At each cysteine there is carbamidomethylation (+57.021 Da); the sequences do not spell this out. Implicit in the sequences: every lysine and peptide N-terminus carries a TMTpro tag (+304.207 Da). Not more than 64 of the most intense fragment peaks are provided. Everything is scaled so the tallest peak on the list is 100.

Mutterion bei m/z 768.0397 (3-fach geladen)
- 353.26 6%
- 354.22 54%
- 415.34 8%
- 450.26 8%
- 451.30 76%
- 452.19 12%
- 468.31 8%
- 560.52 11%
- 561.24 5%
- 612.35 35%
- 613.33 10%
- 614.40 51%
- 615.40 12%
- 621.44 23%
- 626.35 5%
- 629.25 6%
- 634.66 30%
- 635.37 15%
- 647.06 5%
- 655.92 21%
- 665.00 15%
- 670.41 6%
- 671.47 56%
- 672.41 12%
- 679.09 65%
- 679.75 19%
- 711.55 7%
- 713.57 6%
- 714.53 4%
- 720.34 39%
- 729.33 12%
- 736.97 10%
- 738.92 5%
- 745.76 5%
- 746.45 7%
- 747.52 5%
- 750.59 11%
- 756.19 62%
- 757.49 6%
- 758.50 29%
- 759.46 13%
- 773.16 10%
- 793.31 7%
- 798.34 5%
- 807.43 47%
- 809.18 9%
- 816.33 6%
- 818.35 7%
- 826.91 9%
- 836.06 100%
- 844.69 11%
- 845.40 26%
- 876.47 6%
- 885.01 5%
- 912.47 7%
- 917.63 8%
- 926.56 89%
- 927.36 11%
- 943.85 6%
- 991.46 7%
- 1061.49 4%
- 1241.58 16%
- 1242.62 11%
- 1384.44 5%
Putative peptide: YSASYDSYSESSGYK (confidence 99%)
PTMs: only the fixed ones; Elemental formula: C90[13C]14H150N18[15N]4O36; Error: +1.7 ppm; Matched intensity: 63%; Bond coverage: 11 of 14; Protein: Centrosome-associated protein 350 (CEP350, Q5VT06); Taxon: Homo sapiens
What each peak is: 451.30: y1 +K | 614.40: y2 +Y | 671.47: y3 +G | 758.50: y4 +S | 845.40: y5 +S | 1061.49: y7 +SE | 468.31: b1 +Y | 626.35: b3 +SA | 876.47: b5 +SY | 991.46: b6 +D | 1241.58: b8 +SY | 621.44: b8²⁺ | 665.00: b9²⁺ +S | 729.33: b10²⁺ +E | 773.16: b11²⁺ +S | 816.33: b12²⁺ +S | 844.69: b13²⁺ +G | 926.56: b14²⁺ +Y | 655.92: b9-H2O²⁺ | 720.34: b10-H2O²⁺ | 807.43: b12-H2O²⁺ | 836.06: b13-H2O²⁺ | 612.35: b8-H2O²⁺ or y8²⁺ | 917.63: b14-H2O²⁺ or y14²⁺ | 452.19: y1+i | 615.40: y2+i | 672.41: y3+i | 759.46: y4+i | 1242.62: b8+i

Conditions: Organism(s): Homo sapiens. The sample: strain: HEK293A; material: cells; extract: streptavidin pulldown of biotinylated proteins; multiplexed conditions: Galphaq(Q209L)-TurboID, Galphaq(wild type)-TurboID, TurboID-CaaX control. Digestion protease: trypsin. The instrument was Orbitrap Fusion, and the fragmentation method was CID. Fragment m/z values are accurate only to about 0.5.